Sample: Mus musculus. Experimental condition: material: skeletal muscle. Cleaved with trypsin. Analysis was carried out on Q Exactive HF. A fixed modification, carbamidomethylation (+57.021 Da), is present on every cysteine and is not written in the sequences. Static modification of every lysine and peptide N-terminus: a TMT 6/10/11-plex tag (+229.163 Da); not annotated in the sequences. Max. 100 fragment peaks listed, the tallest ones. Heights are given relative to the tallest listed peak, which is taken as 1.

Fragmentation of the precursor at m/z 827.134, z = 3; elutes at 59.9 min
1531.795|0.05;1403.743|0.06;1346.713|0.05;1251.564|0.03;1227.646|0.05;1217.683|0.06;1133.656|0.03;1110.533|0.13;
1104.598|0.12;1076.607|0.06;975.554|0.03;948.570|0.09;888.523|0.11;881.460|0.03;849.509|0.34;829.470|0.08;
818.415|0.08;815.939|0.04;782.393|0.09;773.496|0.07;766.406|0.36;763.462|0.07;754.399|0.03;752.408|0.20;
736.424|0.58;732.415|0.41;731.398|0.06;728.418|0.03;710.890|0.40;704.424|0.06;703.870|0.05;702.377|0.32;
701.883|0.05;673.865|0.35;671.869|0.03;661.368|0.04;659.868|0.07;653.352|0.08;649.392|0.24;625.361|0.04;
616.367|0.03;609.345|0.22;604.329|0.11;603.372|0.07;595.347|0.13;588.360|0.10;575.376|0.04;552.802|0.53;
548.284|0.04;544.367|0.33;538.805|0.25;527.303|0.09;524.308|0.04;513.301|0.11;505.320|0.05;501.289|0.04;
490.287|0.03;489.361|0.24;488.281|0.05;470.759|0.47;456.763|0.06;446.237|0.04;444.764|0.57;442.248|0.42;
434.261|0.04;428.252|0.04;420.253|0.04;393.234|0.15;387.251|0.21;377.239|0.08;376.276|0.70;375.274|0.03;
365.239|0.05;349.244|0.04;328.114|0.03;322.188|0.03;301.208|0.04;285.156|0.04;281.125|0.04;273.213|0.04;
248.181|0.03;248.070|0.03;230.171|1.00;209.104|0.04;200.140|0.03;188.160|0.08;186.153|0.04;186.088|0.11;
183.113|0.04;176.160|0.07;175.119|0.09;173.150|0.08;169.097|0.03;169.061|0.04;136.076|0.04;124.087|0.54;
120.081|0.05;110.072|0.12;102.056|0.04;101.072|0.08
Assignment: AKDDSELEGQVISCLK
Match confidence: confident, 99%
Modified residues: only the fixed ones
Calculated monoisotopic mass: 2478.3608 Da
Bond coverage: 14 of 15
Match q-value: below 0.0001
From protein: Golgi apparatus protein 1 (Glg1, Q61543)
Taxon: Mus musculus
Ions assigned: 101.072 -> Q immonium; 102.056 -> E immonium; 186.088 -> internal GQ; 230.171 -> tag ion; 248.070 -> internal SC; 273.213 -> a1; 285.156 -> internal GQV; 301.208 -> b1; 376.276 -> y1; 387.251 -> b3(2+); 428.252 -> internal QVIS; 444.764 -> b4(2+); 488.281 -> b5(2+); 489.361 -> y2; 552.802 -> b6(2+); 609.345 -> b7(2+); 649.392 -> y3; 673.865 -> b8(2+); 702.377 -> b9(2+); 736.424 -> y4; 766.406 -> b10(2+); 773.496 -> b3; 815.939 -> b11(2+); 849.509 -> y5; 888.523 -> b4; 948.570 -> y6; 975.554 -> b5; 1076.607 -> a6; 1104.598 -> b6; 1133.656 -> y8; 1217.683 -> b7; 1346.713 -> b8; 1403.743 -> b9; 1531.795 -> b10